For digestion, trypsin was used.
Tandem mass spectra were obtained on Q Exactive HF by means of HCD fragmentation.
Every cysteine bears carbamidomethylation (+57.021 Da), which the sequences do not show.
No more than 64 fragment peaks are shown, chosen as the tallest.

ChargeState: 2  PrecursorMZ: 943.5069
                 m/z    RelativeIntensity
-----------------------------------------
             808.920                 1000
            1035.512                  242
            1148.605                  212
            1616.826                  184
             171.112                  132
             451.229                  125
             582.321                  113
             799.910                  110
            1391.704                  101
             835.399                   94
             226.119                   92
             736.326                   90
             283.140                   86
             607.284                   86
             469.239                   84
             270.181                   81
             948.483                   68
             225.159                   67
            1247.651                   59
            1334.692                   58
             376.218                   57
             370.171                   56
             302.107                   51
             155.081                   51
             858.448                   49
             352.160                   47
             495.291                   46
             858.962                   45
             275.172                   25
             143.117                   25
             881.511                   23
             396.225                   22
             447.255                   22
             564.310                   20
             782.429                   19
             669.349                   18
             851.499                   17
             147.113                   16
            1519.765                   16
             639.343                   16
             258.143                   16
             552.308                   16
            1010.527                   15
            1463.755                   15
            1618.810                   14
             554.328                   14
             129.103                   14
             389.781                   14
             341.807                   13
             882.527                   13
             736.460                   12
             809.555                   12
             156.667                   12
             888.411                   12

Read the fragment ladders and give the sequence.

The precursor at m/z 943.5069, charge 2+, has a neutral mass of 1884.999 Da.

Start at 19.018 (water plus a proton) and follow the y series from the C-terminus:
y1 147.113: +128.095 = K
y2 275.172: +128.059 = Q
y3 376.218: +101.046 = T
y4 447.255: +71.037 = A
y5 607.284: +160.029 = C(+57.02)
y6 736.326: +129.042 = E
y7 835.399: +99.073 = V
y8 948.483: +113.084 = L/I
y9 1035.512: +87.029 = S
y10 1148.605: +113.093 = L/I
y 1334.692: +186.087 = a gap that could be W, or S + V
y 1391.704: +57.012 = G
y 1519.765: +128.061 = a gap that could be Q, or A + G
y 1616.826: +97.061 = P
From the end of the y ladder to the whole peptide (MH+): 269.18 = a gap that could be L/I + R

b fragments, read from the N-terminus, starting with one proton (1.007):
b2 171.112: +170.105 = a gap that could be A + V, or G + L/I
b3 270.181: +99.069 = V
b 495.291: +225.110 = a gap that could be P + Q
b 552.308: +57.017 = G
b 639.343: +87.035 = S
b 851.499: +212.156 = a gap that could be L/I + V

b 639.343 plus y 1148.605 differs from the neutral mass plus two protons by 99.07 = V

These steps get as far as [gap 170.105]VP[gap 128.061]GSVLSLVECATQK, leaving the gaps open. Each L may be isoleucine.

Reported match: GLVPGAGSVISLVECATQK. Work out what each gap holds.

170.105 = GL (calculated 170.106)
128.061 = GA (calculated 128.059)
Total: 1884.998 Da calculated, 1884.999 Da from the precursor.

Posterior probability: 0.99
Peak assignments:
* 147.113 = y1 +K
* 275.172 = y2 +Q
* 376.218 = y3 +T
* 447.255 = y4 +A
* 607.284 = y5 +C
* 736.326 = y6 +E
* 835.399 = y7 +V
* 948.483 = y8 +L
* 1035.512 = y9 +S
* 1148.605 = y10 +I
* 1247.651 = y11 +V
* 1334.692 = y12 +S
* 1391.704 = y13 +G
* 1519.765 = y15 +GA
* 1616.826 = y16 +P
* 808.920 = y16++
* 858.448 = y17++ +V
* 171.112 = b2 +GL
* 270.181 = b3 +V
* 495.291 = b6 +PGA
* 552.308 = b7 +G
* 639.343 = b8 +S
* 851.499 = b10 +VI
* 129.103 = y1-H2O
* 258.143 = y2-NH3
* 799.910 = y16-H2O++
* 143.117 = a2
* 155.081 = internal-PG
* 226.119 = internal-PGA
* 283.140 = internal-PGAG
* 370.171 = internal-PGAGS
* 469.239 = internal-PGAGSV